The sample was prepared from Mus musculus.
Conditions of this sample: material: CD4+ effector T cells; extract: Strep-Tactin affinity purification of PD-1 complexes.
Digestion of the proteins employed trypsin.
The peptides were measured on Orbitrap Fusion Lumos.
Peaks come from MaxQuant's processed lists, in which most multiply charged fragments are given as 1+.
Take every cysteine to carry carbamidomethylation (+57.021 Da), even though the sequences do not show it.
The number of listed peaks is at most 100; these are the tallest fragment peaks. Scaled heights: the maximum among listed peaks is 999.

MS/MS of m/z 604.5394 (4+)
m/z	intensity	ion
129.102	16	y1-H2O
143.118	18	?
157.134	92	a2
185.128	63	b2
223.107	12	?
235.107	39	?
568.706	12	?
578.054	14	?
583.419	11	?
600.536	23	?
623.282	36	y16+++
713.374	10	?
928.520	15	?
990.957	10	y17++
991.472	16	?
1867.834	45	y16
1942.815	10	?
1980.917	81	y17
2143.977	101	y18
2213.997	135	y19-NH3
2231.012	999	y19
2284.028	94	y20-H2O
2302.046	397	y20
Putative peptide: LASYLDKVQALEEANNDLENK with a calcium ion in place of two protons (+37.947 Da); the site is not settled
Posterior probability: 40%